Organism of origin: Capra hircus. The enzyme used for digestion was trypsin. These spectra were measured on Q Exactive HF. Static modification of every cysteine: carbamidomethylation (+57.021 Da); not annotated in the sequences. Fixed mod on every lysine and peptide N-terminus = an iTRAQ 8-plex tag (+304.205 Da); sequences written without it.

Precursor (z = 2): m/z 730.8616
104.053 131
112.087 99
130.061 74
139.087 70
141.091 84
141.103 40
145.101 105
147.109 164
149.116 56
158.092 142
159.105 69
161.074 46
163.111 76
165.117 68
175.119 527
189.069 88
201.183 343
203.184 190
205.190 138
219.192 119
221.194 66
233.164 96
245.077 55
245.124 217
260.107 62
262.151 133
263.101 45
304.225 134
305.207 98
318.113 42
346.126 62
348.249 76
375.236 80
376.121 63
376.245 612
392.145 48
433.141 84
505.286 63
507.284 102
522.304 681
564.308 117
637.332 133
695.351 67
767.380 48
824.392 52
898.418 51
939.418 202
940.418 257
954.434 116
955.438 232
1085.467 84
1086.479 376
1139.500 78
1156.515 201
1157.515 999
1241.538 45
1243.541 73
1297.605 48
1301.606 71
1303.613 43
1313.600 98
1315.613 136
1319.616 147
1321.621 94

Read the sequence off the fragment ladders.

At charge 2+, a precursor m/z of 730.8616 gives a neutral mass of 1459.709 Da.

For the y series, read from the C-terminus and start from water plus a proton (19.018):
y1 175.119: +156.101 = R
y2 262.151: +87.032 = S
y3 375.236: +113.085 = L/I
y4 522.304: +147.068 = F
y5 637.332: +115.028 = D
y? 954.434: +317.102 = a mass that would fit M + W
y? 1085.467: +131.033 = M
Intact peptide (MH+) less the final y ion: 375.25 = A with the terminal +304.21

b ladder, read from the N-terminal end, beginning with a proton (1.007):
b1 376.245: +375.238 = A with the terminal +304.21
b2 507.284: +131.039 = M
b3 564.308: +57.024 = G
b4 695.351: +131.043 = M
b5 824.392: +129.041 = E
b6 939.418: +115.026 = D
b7 1086.479: +147.061 = F
Mass difference, last b ion to MH+ minus H2O: 356.23 = an unresolved gap

Match = AMGMEDFISR, mass (calc.) = 1459.711 Da. The mass differences alone cannot distinguish L from I.

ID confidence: secure, 99%
Annotated peaks:
175.119,y1
262.151,y2
375.236,y3
522.304,y4
637.332,y5
954.434,y8
1085.467,y9
376.245,b1
507.284,b2
564.308,b3
695.351,b4
824.392,b5
939.418,b6
1086.479,b7
158.092,y1-NH3
245.124,y2-NH3
505.286,y4-NH3
348.249,a1
161.074,internal MG-CO
189.069,internal MG
245.077,internal ED
263.101,internal DF
318.113,internal GME
392.145,internal EDF
433.141,internal GMED
104.053,immonium M
112.087,immonium R-NH3